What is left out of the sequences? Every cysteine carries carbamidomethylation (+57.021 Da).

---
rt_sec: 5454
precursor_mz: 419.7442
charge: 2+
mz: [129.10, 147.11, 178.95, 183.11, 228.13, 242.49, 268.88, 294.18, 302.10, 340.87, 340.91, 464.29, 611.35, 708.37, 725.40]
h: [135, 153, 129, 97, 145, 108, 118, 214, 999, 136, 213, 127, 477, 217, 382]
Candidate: LNFGIFK
Certainty: almost certain, 99%
Modified residues: none
Matched intensity: 51%
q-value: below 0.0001
From protein: 3'-5' exonuclease DinG (dinG, A0A3Q8C9B9)
Location: 658-664
Species: Liquorilactobacillus hordei
Order taken from the database: G4-I5
Peak identities: 129.10 [y1-H2O], 147.11 [y1], 228.13 [b2], 294.18 [y2], 464.29 [y4], 611.35 [y5], 708.37 [y6-NH3], 725.40 [y6]

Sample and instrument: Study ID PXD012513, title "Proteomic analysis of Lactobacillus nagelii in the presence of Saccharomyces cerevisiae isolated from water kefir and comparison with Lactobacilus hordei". The sample: organism: Liquorilactobacillus hordei; strain: TMW 1.1822; material: whole culture cells; treatment: none (single culture); time: 10 hour; medium: water kefir medium. Enzyme: trypsin. The measurements used Q Exactive HF as the mass spectrometer and HCD for fragmentation.